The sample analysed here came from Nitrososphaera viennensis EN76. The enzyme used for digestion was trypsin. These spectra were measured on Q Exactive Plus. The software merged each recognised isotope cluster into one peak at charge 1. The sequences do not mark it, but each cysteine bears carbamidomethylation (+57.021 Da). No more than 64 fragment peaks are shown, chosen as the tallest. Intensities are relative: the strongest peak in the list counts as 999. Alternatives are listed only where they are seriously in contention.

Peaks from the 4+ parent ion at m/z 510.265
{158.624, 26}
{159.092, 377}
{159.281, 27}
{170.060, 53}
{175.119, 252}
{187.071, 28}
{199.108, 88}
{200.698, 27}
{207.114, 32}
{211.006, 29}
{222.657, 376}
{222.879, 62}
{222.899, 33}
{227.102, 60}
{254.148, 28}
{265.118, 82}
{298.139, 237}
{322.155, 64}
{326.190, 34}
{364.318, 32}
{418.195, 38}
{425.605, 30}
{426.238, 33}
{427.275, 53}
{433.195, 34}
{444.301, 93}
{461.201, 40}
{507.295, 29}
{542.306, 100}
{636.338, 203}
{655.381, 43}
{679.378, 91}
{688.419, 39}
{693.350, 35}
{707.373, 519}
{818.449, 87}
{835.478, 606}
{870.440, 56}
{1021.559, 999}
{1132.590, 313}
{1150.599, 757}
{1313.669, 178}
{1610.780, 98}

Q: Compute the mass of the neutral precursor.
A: First m/z − 1.00728, then × 4: 2037.031 Da.

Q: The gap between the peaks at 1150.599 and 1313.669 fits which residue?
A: Here the gap is 163.070, a match for tyrosine (Y) with its residue mass of 163.063.

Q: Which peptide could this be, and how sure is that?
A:
#1 EGLKPEAYEWYLDLRR 0.99

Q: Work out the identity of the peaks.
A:
| m/z | ion |
|---|---|
| 1021.56 | y7+ |
| 1150.60 | y8+ |
| 835.48 | y6+ |
| 707.37 | b7-H2O+ |
| 159.09 | imm. W |
| 222.66 | y3++ |
| 1132.59 | y8-H2O+ |
| 175.12 | y1+ |
| 298.14 | int PEA |
| 636.34 | b6-H2O+ |
| 1313.67 | y9+ |
| 542.31 | y4-NH3+ |
| 1610.78 | y12+ |
| 444.30 | y3+ |
| 199.11 | int PE-CO |
| 818.45 | y6-NH3+ |
| 227.10 | int PE |
| 870.44 | b8-H2O+ |
| 427.28 | y3-NH3+ |
| 655.38 | y5-NH3+ |
| 461.20 | int PEAY |
| 426.24 | int KPEA |
| 507.30 | b5-H2O+ |
| 187.07 | b2+ |
| 254.15 | b5-H2O++ |